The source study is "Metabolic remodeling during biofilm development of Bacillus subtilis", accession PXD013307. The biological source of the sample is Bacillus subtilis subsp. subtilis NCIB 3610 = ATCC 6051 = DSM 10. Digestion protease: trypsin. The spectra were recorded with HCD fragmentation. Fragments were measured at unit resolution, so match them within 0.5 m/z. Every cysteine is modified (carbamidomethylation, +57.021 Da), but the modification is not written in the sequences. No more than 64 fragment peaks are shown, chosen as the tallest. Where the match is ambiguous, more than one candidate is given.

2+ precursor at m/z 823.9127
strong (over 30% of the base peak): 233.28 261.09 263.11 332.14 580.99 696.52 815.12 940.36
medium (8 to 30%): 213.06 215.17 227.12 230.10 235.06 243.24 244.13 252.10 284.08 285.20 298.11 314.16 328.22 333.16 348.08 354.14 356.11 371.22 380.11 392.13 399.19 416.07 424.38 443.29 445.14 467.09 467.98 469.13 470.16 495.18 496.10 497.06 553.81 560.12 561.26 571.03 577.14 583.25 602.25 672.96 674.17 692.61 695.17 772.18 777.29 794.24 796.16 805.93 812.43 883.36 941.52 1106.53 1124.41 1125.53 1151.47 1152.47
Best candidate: LREALIEDPSMELM (confidence 99%)
Modifications: none; Molecular formula: C70H119N17O24S2; Calculated monoisotopic mass: 1645.8055 Da; Error: +3.2 ppm; Intensity explained: 32%; Bond coverage: 7 of 13; Protein: RNA polymerase sigma-B factor (sigB, P06574); Position in protein: 249-262; Taxon: Bacillus subtilis
Annotated peaks:
263.11	y2
392.13	y3
399.19	b3
583.25	b5
696.52	b6
940.36	b8
1124.41	b10
252.10	b2-H2O
1106.53	b10-H2O
371.22	a3
815.12	precursor-H2O++
941.52	b8 isotope
1125.53	b10 isotope